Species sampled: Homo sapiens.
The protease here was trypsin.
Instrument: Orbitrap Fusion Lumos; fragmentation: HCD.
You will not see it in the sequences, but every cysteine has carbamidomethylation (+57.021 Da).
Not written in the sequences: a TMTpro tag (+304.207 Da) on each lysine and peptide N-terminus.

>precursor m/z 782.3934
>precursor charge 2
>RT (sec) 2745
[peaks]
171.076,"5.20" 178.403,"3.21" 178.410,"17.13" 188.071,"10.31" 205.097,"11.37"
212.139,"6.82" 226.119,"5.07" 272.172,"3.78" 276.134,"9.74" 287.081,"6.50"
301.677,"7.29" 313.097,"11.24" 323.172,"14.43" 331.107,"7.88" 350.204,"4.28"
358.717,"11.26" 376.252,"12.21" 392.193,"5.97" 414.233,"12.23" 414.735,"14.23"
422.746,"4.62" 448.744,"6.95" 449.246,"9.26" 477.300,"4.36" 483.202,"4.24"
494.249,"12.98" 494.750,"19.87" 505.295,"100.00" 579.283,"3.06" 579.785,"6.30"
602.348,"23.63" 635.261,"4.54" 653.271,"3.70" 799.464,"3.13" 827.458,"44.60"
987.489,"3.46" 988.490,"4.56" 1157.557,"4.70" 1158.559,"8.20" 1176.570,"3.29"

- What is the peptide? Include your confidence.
  1. AEPPQCTSLAW | 0.99

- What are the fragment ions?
  b2 at 505.295, b5 at 827.458, b3 at 602.348, int(PPQ) at 323.172, b1 at 376.252, y1 at 205.097, y2 at 276.134, int(PQ) at 226.119, b8-H2O at 1157.557, a2 at 477.300, int(PPQC) at 483.202, b6 at 987.489, a5 at 799.464

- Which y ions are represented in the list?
  y1 and y2.

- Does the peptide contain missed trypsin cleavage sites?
  It has none.